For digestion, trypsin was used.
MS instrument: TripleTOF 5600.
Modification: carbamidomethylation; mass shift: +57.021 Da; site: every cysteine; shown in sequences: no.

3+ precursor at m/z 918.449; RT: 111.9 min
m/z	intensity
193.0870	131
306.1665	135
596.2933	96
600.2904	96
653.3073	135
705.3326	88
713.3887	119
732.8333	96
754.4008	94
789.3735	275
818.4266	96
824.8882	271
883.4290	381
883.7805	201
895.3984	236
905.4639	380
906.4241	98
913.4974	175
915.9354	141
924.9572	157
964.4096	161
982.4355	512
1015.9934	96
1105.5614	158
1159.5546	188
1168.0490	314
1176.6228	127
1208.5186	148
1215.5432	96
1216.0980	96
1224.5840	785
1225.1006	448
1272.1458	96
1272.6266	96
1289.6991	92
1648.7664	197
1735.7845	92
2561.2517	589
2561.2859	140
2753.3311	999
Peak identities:
2753.3311	precursor+
1224.5840	b23++
2561.2517	b24+
982.4355	b9+
1225.1006	y23-H2O++
905.4639	y9+
1168.0490	b22++
789.3735	b14++
824.8882	b15++
895.3984	b8+
1648.7664	b15+
1159.5546	b22-NH3++
964.4096	b9-H2O+
1105.5614	y11+
924.9572	b17++
1208.5186	b11+
915.9354	b17-H2O++
306.1665	y3+
653.3073	b6+
1176.6228	y12+
732.8333	b13++
1272.1458	b24-H2O++
1272.6266	b24-NH3++
818.4266	y8+
1015.9934	b19-H2O++
1216.0980	b23-NH3++
1289.6991	y13+
1735.7845	b16+
705.3326	y7+
Top hit: SAQQHTNQSPEQQLASLSLNDGLISS
ID confidence: 0.99
PTMs: none; Formula: C113H185N35O45; Cleavages seen: 14 of 25; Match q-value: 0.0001; Residues the ladder does not order: S1-T6, N7-Q8, P10-E11, N20-G22